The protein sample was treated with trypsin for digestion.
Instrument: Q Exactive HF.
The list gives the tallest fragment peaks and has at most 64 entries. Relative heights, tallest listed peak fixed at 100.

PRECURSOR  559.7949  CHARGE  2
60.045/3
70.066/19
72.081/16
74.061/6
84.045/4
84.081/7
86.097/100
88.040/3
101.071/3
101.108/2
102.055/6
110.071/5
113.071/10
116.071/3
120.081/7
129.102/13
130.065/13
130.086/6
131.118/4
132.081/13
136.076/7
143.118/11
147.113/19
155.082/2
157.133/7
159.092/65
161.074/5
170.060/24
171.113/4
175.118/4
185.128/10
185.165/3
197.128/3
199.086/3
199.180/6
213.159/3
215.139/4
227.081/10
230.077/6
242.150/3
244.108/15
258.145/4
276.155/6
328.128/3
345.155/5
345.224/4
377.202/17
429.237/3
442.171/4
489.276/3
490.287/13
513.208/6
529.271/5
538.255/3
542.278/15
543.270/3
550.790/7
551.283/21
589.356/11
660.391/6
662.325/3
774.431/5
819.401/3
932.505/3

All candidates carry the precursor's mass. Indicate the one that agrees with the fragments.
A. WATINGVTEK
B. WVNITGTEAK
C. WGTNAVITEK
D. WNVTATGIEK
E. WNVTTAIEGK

Candidate C. The number of matched b and y ions is 4 for A, 2 for B, 10 for C, 3 for D and 2 for E.

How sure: 0.99
Ion assignments: Imm-V (72.08); Imm-T (74.06); Imm-E-18 (84.05); Imm-K-17 (84.08); Imm-L/I (86.10); Imm-K (101.11); Imm-E (102.06); y1-18 (129.10); y1-17 (130.09); internal-AV-28 (143.12); y1 (147.11); Imm-W (159.09); internal-AV (171.11); internal-VI-28 (185.17); internal-IT-18 (197.13); internal-VI (213.16); internal-IT (215.14); b2 (244.11); y2-18 (258.15); y2 (276.16); b3 (345.16); y3 (377.20); y8-18^2+ (429.24); b4-17 (442.17); y4 (490.29); b5-17 (513.21); p-18^2+ (550.79); p-17^2+ (551.28); y5 (589.36); y6 (660.39); y7 (774.43); y9 (932.51)